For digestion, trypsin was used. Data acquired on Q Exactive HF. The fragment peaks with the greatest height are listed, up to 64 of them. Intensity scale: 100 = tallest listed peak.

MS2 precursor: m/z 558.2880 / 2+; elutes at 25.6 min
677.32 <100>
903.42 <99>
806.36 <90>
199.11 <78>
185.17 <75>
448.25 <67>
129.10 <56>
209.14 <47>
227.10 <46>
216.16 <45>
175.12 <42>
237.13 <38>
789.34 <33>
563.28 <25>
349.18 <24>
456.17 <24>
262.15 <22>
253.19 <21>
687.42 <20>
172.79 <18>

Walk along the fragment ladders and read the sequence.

Given a precursor m/z of 558.2880 and a charge of 2+, the neutral mass equals 1114.561 Da.

y series (read from the C-terminus; start 19.018, water plus a proton):
y1 175.12: +156.10 = R
y2 262.15: +87.03 = S
y3 349.18: +87.03 = S
y4 448.25: +99.07 = V
y5 563.28: +115.03 = D
y6 677.32: +114.04 = N
y7 806.36: +129.04 = E
y8 903.42: +97.06 = P
From the last y ion to the intact peptide (MH+): 212.15 = a gap that may be L/I + V (this step gives no order)

So far the sequence reads <gap 212.15>PENDVSSR, with masses in place of the unread parts.

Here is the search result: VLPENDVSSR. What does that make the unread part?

212.15: VL, 212.152 by calculation
Peptide mass: 1114.562 Da (calculated).

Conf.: 99%
Marked peaks: y1 = 175.12, y2 = 262.15, y3 = 349.18, y4 = 448.25, y5 = 563.28, y6 = 677.32, y7 = 806.36, y8 = 903.42, y7-NH3 = 789.34, a2 = 185.17, int PE-CO = 199.11, int PE = 227.10, int PEND = 456.17